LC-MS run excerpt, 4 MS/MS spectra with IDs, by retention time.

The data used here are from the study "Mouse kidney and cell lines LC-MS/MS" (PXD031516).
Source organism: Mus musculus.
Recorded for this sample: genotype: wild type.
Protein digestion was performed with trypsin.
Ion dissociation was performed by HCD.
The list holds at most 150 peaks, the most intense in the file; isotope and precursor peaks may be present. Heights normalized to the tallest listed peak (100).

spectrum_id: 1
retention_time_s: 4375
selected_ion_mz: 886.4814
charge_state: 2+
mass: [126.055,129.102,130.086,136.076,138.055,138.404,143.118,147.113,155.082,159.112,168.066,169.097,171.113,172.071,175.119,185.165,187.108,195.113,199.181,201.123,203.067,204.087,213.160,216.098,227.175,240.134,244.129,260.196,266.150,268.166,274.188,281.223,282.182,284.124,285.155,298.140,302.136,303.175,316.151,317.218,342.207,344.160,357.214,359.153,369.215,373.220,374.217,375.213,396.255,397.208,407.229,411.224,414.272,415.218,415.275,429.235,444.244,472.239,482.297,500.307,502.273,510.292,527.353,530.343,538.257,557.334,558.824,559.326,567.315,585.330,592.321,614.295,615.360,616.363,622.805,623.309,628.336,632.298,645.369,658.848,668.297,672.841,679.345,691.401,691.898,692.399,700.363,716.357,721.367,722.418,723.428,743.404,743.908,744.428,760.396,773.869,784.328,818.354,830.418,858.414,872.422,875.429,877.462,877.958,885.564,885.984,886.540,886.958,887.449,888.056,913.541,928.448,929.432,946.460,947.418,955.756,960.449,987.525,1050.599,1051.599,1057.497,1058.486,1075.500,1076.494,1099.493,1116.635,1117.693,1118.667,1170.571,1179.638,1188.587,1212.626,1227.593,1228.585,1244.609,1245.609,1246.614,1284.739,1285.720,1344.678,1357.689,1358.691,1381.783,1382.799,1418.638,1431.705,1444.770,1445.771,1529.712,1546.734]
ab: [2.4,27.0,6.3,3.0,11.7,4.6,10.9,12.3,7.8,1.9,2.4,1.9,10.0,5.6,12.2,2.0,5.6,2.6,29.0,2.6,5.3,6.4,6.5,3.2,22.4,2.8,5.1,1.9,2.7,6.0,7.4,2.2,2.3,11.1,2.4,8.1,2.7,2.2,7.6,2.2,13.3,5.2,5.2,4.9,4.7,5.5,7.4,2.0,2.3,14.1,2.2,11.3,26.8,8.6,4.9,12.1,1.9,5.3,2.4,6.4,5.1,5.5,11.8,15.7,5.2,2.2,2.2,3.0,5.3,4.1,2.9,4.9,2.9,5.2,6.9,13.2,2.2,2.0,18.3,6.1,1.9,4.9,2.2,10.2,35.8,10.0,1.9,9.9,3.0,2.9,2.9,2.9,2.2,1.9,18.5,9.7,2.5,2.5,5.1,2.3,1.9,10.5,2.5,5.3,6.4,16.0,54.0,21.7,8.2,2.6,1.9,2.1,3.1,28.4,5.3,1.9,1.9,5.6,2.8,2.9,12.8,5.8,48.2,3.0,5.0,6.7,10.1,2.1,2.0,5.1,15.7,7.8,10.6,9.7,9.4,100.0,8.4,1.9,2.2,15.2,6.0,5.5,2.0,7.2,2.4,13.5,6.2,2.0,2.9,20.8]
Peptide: NGIGIHEHASIDLPGIK isolated at M+1 85%
Source protein: DNA damage-binding protein 1 (Ddb1, Q3U1J4)
Location: 392-408
Species: Mus musculus
Observed mass: 1770.948 Da (M+1 peak)
Stretches of unproven order: N1-G2, G4-I5, A9-D12
Peak labels:
129.102	y(1)-H2O
130.086	y(1)-NH3
147.113	y(1)
172.071	b(2)
260.196	y(2)
285.155	b(3)
317.218	y(3)
414.272	y(4)
415.275	y(4) isotope
527.353	y(5)
592.321	b(6)
614.295	b(12)-NH3 2+
622.805	b(12) 2+
623.309	b(12) 2+ isotope
658.848	y(12) 2+
679.345	b(13) 2+
721.367	b(7)
858.414	b(8)
877.462	precursor-NH3 2+
877.958	precursor-NH3 2+ isotope
885.984	precursor 2+
913.541	y(9)
1050.599	y(10)
1051.599	y(10) isotope
1179.638	y(11)
1227.593	b(12)-NH3
1228.585	b(12)-NH3 isotope
1244.609	b(12)
1245.609	b(12) isotope
1246.614	b(12) 2nd isotope
1357.689	b(13)
1358.691	b(13) isotope

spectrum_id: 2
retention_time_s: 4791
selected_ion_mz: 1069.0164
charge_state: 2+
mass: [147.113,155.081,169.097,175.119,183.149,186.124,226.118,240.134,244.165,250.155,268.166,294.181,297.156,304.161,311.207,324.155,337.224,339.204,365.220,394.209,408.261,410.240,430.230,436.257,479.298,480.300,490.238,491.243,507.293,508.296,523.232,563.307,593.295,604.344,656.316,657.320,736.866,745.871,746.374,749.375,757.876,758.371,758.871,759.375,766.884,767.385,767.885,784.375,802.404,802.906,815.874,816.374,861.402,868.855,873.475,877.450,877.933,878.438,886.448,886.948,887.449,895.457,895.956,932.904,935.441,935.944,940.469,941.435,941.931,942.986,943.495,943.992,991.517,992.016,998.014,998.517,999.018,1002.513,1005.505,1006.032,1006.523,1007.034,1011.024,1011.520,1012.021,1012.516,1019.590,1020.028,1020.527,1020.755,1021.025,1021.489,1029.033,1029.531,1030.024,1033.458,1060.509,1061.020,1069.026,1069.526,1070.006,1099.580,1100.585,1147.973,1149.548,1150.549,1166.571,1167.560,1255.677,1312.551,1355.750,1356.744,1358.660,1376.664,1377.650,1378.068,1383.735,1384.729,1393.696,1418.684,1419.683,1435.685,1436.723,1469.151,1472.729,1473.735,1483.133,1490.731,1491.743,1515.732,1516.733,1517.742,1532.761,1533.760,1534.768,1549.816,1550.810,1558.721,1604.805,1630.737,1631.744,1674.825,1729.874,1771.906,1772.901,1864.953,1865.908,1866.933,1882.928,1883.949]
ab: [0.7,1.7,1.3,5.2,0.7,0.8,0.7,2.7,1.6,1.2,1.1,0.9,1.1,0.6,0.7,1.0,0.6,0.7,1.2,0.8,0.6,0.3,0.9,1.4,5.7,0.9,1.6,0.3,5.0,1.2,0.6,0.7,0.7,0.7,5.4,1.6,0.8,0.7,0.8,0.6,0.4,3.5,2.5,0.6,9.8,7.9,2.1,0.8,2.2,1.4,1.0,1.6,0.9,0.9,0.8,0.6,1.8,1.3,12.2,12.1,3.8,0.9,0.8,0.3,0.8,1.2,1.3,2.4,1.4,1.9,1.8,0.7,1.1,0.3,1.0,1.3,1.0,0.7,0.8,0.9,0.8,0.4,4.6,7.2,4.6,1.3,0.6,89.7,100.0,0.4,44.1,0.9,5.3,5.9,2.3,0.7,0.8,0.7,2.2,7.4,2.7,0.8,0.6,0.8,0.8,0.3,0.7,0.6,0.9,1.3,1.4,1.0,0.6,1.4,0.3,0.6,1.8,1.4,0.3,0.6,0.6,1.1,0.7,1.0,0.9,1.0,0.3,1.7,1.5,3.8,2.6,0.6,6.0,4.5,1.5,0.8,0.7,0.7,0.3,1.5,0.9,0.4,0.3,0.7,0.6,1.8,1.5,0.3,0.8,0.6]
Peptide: GPLPAAPPTAPERQPS(+79.97)WER 98%
Precursor error: +1.4 ppm
Source protein: Reticulon-4 (Rtn4, Q99P72)
Location: 90-108
Species: Mus musculus
Observed mass: 2136.018 Da
Stretches of unproven order: G1-P2, P8-A10, P11-E12, P15-S16
Peak labels:
155.081	b(2)
169.097	int. PA
175.119	y(1)
226.118	int. QP
240.134	int. PAA
250.155	b(3)-H2O
268.166	b(3)
304.161	y(2)
337.224	a(4)
365.220	b(4)
408.261	a(5)
436.257	b(5)
479.298	a(6)
480.300	a(6) isotope
490.238	y(3)
491.243	y(3) isotope
507.293	b(6)
508.296	b(6) isotope
593.295	int. PPTAPE
604.344	b(7)
656.316	y(5)-H3PO4
657.320	y(5)-H3PO4 isotope
766.884	y(13)-H3PO4 2+
767.385	y(13)-H3PO4 2+ isotope
767.885	y(13)-H3PO4 2+ 2nd isotope
784.375	y(6)-H3PO4
802.404	y(14)-H3PO4 2+
802.906	y(14)-H3PO4 2+ isotope
815.874	y(13) 2+
816.374	y(13) 2+ isotope
873.475	b(10)
886.448	y(16)-H3PO4 2+
886.948	y(16)-H3PO4 2+ isotope
887.449	y(16)-H3PO4 2+ 2nd isotope
935.441	y(16) 2+
935.944	y(16) 2+ isotope
940.469	y(7)-H3PO4
942.986	y(17)-H3PO4 2+
943.495	y(17)-H3PO4 2+ isotope
943.992	y(17)-H3PO4 2+ 2nd isotope
991.517	y(18)-H3PO4 2+
992.016	y(18)-H3PO4 2+ isotope
1020.028	precursor-H3PO4 2+
1020.527	precursor-H3PO4 2+ isotope
1021.025	precursor-H3PO4 2+ 2nd isotope
1060.509	precursor-NH3 2+
1061.020	precursor-NH3 2+ isotope
1099.580	b(12)
1100.585	b(12) isotope
1166.571	y(9)-H3PO4
1255.677	b(13)
1355.750	a(14)
1356.744	a(14) isotope
1383.735	b(14)
1384.729	b(14) isotope
1532.761	y(13)-H3PO4
1533.760	y(13)-H3PO4 isotope
1534.768	y(13)-H3PO4 2nd isotope
1549.816	b(16)-H3PO4
1550.810	b(16)-H3PO4 isotope
1630.737	y(13)
1631.744	y(13) isotope
1674.825	y(15)-H3PO4
1771.906	y(16)-H3PO4
1772.901	y(16)-H3PO4 isotope
1864.953	b(18)-H3PO4

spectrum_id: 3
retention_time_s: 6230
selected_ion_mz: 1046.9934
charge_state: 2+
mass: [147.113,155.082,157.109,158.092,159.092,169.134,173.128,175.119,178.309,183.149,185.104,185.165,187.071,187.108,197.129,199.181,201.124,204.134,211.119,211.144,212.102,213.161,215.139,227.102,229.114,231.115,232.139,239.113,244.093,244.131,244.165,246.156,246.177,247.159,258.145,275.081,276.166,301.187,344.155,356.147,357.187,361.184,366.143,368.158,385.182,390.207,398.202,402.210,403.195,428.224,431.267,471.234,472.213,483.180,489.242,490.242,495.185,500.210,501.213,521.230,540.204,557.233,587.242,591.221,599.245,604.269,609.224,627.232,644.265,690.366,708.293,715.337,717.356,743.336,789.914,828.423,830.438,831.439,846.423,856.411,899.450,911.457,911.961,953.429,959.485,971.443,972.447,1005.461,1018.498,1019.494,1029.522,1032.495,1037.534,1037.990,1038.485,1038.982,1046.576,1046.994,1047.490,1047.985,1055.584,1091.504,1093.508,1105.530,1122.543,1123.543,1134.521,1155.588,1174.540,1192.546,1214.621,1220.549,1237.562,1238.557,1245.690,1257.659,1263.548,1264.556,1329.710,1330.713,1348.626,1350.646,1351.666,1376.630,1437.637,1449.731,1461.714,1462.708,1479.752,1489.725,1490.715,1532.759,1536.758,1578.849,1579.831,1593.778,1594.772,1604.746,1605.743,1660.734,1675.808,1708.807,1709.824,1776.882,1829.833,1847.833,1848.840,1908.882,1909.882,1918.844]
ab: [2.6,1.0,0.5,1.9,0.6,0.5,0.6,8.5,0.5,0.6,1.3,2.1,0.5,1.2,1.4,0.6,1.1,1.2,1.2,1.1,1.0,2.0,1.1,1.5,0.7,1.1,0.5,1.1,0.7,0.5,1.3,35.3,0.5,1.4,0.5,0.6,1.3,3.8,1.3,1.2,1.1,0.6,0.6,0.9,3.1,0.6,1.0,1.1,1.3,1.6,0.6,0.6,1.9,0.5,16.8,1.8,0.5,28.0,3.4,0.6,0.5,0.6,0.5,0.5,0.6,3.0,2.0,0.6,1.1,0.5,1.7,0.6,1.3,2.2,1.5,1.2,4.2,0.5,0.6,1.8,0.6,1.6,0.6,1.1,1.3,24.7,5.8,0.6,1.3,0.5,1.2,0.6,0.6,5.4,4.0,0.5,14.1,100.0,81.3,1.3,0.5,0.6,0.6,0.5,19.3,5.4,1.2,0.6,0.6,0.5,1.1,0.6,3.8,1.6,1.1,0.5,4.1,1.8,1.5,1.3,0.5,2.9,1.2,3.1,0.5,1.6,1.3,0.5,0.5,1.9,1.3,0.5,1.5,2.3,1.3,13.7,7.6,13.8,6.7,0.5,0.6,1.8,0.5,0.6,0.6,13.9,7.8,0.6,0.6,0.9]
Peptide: (+27.99)-RAEDGSVIDYELIDQDAR 90%
Precursor error: +0.6 ppm
Source protein: Annexin A2 (Anxa2, P07356)
Location: 179-196
Species: Mus musculus
Observed mass: 2091.972 Da
Stretches of unproven order: A2-E3
Peak labels:
157.109	a(1)
158.092	y(1)-NH3
175.119	y(1)
185.104	b(1)
185.165	int. VI-CO
187.071	int. DA
187.108	int. SV
213.161	int. VI
239.113	b(2)-NH3
244.093	int. DQ
244.131	int. GSV
246.156	y(2)
247.159	y(2) isotope
344.155	y(3)-NH3
357.187	a(3)
361.184	y(3)
368.158	b(3)-NH3
385.182	b(3)
471.234	y(4)-H2O
472.213	y(4)-NH3
483.180	b(4)-NH3
489.242	y(4)
490.242	y(4) isotope
500.210	b(4)
501.213	b(4) isotope
540.204	b(5)-NH3
557.233	b(5)
587.242	y(5)-NH3
604.269	y(5)
627.232	b(6)-NH3
644.265	b(6)
715.337	a(7)
717.356	y(6)
743.336	b(7)
828.423	a(8)
830.438	y(7)
831.439	y(7) isotope
856.411	b(8)
953.429	b(9)-H2O
959.485	y(8)
971.443	b(9)
972.447	b(9) isotope
1037.990	precursor-H2O 2+
1038.485	precursor-H2O 2+ isotope
1038.982	precursor-H2O 2+ 2nd isotope
1046.994	precursor 2+
1047.490	precursor 2+ isotope
1047.985	precursor 2+ 2nd isotope
1105.530	y(9)-NH3
1122.543	y(9)
1123.543	y(9) isotope
1134.521	b(10)
1220.549	y(10)-NH3
1237.562	y(10)
1238.557	y(10) isotope
1263.548	b(11)
1264.556	b(11) isotope
1350.646	y(11)
1376.630	b(12)
1449.731	y(12)
1489.725	b(13)
1536.758	y(13)
1593.778	y(14)
1594.772	y(14) isotope
1604.746	b(14)
1605.743	b(14) isotope
1708.807	y(15)
1709.824	y(15) isotope
1829.833	b(16)-H2O
1847.833	b(16)
1848.840	b(16) isotope
1908.882	y(17)
1909.882	y(17) isotope

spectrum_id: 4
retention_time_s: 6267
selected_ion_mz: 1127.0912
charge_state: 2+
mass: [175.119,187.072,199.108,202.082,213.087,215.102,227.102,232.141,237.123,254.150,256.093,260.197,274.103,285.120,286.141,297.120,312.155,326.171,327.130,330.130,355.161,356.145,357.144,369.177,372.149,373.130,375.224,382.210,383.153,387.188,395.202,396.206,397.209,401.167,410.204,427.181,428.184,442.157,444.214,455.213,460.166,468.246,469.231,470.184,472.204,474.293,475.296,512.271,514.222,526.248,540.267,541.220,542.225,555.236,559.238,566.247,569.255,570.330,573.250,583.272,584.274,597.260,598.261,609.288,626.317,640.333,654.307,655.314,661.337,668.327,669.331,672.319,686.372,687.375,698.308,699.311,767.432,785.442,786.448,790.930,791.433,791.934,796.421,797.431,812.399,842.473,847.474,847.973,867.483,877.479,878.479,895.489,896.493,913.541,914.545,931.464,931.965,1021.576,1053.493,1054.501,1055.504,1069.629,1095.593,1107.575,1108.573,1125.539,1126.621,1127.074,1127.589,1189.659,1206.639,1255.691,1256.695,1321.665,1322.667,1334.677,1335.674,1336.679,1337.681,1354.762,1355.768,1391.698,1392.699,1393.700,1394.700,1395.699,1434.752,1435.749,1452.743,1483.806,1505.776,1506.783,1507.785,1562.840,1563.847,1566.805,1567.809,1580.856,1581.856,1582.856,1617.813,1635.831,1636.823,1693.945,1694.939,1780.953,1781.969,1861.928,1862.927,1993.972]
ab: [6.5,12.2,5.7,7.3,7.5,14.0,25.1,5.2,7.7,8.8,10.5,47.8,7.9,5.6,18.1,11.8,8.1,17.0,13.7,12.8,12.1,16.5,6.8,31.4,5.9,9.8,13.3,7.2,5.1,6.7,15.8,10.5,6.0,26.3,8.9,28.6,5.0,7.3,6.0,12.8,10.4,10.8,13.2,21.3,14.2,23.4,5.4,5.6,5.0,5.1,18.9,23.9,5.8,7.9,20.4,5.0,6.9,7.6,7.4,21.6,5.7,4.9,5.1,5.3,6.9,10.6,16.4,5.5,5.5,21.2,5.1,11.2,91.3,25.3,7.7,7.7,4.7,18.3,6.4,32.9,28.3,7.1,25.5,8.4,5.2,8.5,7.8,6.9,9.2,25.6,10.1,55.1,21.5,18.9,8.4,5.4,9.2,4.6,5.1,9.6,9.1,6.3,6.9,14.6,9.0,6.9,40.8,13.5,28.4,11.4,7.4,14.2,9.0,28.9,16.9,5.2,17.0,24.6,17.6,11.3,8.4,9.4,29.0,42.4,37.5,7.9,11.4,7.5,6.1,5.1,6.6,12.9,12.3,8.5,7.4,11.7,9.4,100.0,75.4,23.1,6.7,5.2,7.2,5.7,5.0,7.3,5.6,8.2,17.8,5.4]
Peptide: ADVDASLPEVEGGVKVPDVDIK isolated at M+1 99%
Source protein: AHNAK nucleoprotein (Ahnak, E9Q616)
Location: 1462-1483
Species: Mus musculus
Observed mass: 2252.168 Da (M+1 peak)
Stretches of unproven order: A1-D2, E11-G12, G13-V14, P17-D18, I21-K22
Peak labels:
187.072	b(2)
256.093	int. DAS-H2O
260.197	y(2)
274.103	int. DAS
286.141	b(3)
312.155	int. VPD
326.171	int. PEV
330.130	int. DVD
375.224	y(3)
383.153	b(4)-H2O
387.188	int. DASL
401.167	b(4)
427.181	int. PDVD
428.184	int. PDVD isotope
455.213	int. PEVE
472.204	b(5)
474.293	y(4)
475.296	y(4) isotope
540.267	int. PDVDI
559.238	b(6)
569.255	int. PEVEGG
654.307	b(7)-H2O
655.314	b(7)-H2O isotope
672.319	b(7)
686.372	y(6)
687.375	y(6) isotope
767.432	y(7)-H2O
785.442	y(7)
786.448	y(7) isotope
790.930	y(15) 2+
791.433	y(15) 2+ isotope
791.934	y(15) 2+ 2nd isotope
847.474	y(16) 2+
847.973	y(16) 2+ isotope
913.541	y(8)
914.545	y(8) isotope
1069.629	y(10)
1255.691	y(12)
1256.695	y(12) isotope
1354.762	y(13)
1355.768	y(13) isotope
1483.806	y(14)
1562.840	y(15)-H2O
1563.847	y(15)-H2O isotope
1566.805	b(16)
1567.809	b(16) isotope
1580.856	y(15)
1581.856	y(15) isotope
1582.856	y(15) 2nd isotope
1693.945	y(16)
1694.939	y(16) isotope